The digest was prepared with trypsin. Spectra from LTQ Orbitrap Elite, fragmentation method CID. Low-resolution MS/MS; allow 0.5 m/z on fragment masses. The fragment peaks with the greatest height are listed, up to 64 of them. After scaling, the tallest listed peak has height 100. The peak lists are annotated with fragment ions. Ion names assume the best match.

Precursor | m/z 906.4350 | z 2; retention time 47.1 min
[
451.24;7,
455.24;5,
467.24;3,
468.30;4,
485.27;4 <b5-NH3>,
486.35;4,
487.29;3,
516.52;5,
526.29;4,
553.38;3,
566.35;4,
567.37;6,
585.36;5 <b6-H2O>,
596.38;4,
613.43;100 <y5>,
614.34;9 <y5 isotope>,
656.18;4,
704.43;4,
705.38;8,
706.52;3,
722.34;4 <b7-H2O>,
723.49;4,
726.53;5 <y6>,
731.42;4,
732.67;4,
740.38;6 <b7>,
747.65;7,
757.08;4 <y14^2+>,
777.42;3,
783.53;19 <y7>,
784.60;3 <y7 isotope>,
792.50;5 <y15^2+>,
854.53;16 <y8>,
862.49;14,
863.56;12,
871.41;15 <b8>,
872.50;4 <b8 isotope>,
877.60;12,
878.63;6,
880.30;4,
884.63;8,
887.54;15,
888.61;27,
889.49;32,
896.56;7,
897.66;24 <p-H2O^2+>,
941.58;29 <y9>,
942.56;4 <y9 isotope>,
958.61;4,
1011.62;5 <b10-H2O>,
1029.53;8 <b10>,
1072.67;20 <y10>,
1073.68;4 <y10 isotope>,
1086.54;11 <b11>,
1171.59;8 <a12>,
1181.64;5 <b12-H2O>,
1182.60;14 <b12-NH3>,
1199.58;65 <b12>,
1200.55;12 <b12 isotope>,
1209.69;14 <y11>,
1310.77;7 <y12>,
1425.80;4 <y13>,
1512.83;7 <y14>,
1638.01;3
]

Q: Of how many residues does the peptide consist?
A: 17 residues long.

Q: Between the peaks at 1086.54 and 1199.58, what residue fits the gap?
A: The distance between the peaks is 113.04, which fits the residue mass of leucine or isoleucine (L/I), 113.08.

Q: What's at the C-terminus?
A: R, arginine.

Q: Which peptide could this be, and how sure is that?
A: NNASDTHMSAGLPPMLR
Posterior probability: 99%